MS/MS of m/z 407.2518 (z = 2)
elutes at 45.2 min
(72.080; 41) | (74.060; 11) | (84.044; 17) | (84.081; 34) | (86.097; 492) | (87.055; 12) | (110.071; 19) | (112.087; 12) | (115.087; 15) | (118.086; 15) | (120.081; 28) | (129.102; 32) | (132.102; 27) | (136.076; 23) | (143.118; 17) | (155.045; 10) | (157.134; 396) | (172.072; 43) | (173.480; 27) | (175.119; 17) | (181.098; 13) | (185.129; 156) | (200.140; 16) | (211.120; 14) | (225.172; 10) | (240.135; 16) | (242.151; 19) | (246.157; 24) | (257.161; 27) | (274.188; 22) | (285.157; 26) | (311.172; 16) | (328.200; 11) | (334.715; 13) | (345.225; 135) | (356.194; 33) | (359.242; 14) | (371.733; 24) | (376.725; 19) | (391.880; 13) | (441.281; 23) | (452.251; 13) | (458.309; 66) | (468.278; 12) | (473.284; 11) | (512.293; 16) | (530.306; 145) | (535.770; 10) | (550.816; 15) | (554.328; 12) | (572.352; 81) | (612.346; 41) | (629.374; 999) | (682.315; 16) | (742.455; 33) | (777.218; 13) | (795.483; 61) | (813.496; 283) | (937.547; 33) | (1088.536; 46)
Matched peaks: 72.080 = imm(V); 86.097 = imm(L/I); 87.055 = imm(N); 112.087 = imm(R-NH3); 118.086 = y1; 157.134 = a2; 172.072 = GN internal; 185.129 = b2; 242.151 = b3; 257.161 = y2-NH3; 274.188 = y2; 285.157 = LGN internal; 328.200 = y3-NH3; 345.225 = y3; 356.194 = b4; 371.733 = y7++; 441.281 = y4-NH3; 452.251 = b5-NH3; 458.309 = y4; 572.352 = y5; 612.346 = y6-NH3; 629.374 = y6; 742.455 = y7; 813.496 = prec
Leading candidate: ALGNIARV (firm, 99%)
Precursor mass error: +2.7 ppm
Cleavages seen: 7 of 7
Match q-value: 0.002
Protein's organism: Homo sapiens
Neutral mass: 812.489 Da

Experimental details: The sample comes from Homo sapiens. Sample details: run type: fraction series; strain: SK-N-MC expressing HLA-A*02:01; material: cells; health: Ewing sarcoma; treatment: untreated; extract: HLA class I peptides (bb7.2 immunoprecipitation); fraction: 7. The spectra come from peptides that were not subjected to protease digestion. Instrument used: Orbitrap Fusion.